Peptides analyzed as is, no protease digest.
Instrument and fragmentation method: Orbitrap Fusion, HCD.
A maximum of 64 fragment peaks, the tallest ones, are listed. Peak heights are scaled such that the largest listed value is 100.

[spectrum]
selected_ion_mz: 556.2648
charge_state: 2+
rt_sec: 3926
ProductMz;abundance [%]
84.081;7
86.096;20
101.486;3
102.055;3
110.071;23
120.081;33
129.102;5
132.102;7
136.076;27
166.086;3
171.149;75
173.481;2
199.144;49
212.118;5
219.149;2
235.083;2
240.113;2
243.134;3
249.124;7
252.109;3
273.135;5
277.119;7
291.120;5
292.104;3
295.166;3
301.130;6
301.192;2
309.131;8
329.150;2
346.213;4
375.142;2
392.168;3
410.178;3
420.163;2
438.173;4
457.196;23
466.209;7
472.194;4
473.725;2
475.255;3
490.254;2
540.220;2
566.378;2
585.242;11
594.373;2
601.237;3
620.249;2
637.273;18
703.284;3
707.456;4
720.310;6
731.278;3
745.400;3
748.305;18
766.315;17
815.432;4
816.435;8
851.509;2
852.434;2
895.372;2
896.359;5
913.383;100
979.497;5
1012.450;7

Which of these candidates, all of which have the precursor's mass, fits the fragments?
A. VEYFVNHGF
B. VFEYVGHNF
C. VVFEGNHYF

C, which is VVFEGNHYF.

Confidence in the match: 99%
Peaks accounted for:
mz,ion
166.086,y1
329.150,y2
466.209,y3
637.273,y5
766.315,y6
913.383,y7
457.196,y7(2+)
1012.450,y8
199.144,b2
346.213,b3
475.255,b4
473.725,b8(2+)
620.249,y5-NH3
748.305,y6-H2O
895.372,y7-H2O
896.359,y7-NH3
171.149,a2
249.124,int(FE-CO)
252.109,int(NH)
273.135,int(HY-CO)
277.119,int(FE)
301.130,int(HY)
309.131,int(GNH)
438.173,int(EGNH)
472.194,int(GNHY)
102.055,imm E
110.071,imm H
120.081,imm F
136.076,imm Y